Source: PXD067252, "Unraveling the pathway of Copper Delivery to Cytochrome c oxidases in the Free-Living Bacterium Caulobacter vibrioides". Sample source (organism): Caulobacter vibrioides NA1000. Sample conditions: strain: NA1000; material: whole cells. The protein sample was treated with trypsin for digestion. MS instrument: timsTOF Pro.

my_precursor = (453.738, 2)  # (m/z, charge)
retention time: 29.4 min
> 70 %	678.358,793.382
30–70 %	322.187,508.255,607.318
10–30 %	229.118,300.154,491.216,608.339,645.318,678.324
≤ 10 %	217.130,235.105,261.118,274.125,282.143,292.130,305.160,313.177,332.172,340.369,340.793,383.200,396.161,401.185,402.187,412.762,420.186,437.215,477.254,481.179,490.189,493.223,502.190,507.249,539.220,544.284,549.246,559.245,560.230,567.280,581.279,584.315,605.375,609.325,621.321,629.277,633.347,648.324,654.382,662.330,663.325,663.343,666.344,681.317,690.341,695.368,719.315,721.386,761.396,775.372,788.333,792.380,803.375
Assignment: IDAVADFR
Match probability: 99%
Elemental formula: C40H63N11O13
Matched intensity: 61%
Bonds covered: 6 of 7
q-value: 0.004
From protein: Deoxyhypusine synthase-like protein (CC_0359, Q9AB72)
Interpreted peaks: 793.382 (y7) | 678.358 (y6) | 322.187 (y2) | 508.255 (y4) | 607.318 (y5) | 300.154 (b3) | 229.118 (b2) | 775.372 (y7-H2O) | 305.160 (y2-NH3) | 420.186 (y3-NH3) | 282.143 (b3-H2O) | 437.215 (y3) | 567.280 (b6-H2O)